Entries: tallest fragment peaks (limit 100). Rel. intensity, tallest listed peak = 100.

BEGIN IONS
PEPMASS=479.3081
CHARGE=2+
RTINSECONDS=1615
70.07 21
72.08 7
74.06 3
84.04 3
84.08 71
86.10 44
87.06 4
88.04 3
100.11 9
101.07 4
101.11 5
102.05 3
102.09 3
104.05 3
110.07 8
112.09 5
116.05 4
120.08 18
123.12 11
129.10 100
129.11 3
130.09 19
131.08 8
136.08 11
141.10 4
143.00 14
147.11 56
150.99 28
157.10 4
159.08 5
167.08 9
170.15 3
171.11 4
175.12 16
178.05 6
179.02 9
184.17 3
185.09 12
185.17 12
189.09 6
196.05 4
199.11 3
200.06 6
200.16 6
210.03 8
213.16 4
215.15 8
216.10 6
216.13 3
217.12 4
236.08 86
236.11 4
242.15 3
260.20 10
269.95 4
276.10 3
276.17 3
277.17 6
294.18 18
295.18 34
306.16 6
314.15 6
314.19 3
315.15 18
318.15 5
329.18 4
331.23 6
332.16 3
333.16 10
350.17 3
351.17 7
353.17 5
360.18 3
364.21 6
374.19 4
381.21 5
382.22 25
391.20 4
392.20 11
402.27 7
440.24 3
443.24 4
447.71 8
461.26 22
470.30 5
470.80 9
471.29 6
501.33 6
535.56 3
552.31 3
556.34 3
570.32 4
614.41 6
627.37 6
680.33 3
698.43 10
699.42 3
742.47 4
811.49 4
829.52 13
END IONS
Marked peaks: y1-H2O 129.10, K-NH3 immonium 84.08, y1 147.11, L/I immonium 86.10, y1-NH3 130.09, y8 829.52, b7 698.43, y2 260.20, precursor-NH3 2+ 470.80, y4 402.27, V immonium 72.08, y6 614.41, y3 331.23, y5 501.33, b6 627.37, a1 101.11, precursor-H2O 2+ 470.30, y7 742.47, b8 811.49, Q immonium 101.07, internal SQL 329.18, internal VAA 242.15, b2 216.13, b2-NH3 199.11, Q-NH3 immonium 84.04, b5 556.34, b6 2+ 314.19, b4-NH3 440.24
Call: KSQLVAAIK - 99%
Precursor error: -0.2 ppm; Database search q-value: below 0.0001; Protein's organism: Ectocarpus siliculosus; Observed mass: 956.602 Da; Order not fixed by the main ion series: none

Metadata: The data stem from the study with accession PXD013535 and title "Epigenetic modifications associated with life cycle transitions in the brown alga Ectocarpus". Organism of origin: Ectocarpus siliculosus. Sample details: strain: Ec32; material: histones from isolated nuclei; extract: acid-extracted histones, SDS-PAGE gel band, protease digest. Protein digestion was performed with trypsin. Run on Q Exactive HF-X, fragmented with HCD.